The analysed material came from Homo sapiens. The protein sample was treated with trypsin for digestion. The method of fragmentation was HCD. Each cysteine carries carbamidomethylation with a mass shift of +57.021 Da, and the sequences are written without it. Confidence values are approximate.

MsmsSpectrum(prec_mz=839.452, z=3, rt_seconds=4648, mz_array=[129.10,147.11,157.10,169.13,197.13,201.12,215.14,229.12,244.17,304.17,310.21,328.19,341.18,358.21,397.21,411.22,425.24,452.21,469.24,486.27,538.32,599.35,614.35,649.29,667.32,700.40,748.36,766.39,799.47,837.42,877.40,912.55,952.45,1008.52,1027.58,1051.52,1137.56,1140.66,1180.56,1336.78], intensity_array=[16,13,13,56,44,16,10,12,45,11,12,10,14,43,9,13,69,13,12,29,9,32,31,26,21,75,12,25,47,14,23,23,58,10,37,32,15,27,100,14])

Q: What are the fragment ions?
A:
* 129.10 = a1
* 147.11 = y1
* 157.10 = b1
* 169.13 = PV-CO internal
* 197.13 = PV internal
* 201.12 = VT internal
* 215.14 = TI internal
* 229.12 = EV internal
* 244.17 = y2
* 304.17 = b2
* 310.21 = PVL internal
* 328.19 = VLD internal
* 341.18 = y3-NH3
* 358.21 = y3
* 425.24 = VEPV internal
* 469.24 = y4-NH3
* 486.27 = y4
* 538.32 = PVLDL internal
* 599.35 = y5
* 649.29 = PHEVAD internal
* 667.32 = b5
* 700.40 = y6
* 766.39 = b6
* 799.47 = y7
* 837.42 = b7
* 912.55 = y8
* 952.45 = b8
* 1027.58 = y9
* 1051.52 = b9
* 1140.66 = y10
* 1180.56 = b10
* 1336.78 = y12

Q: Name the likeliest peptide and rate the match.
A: [Carbamyl]-LFPHEVADVEPVLDLVTIQNPK, probability 0.99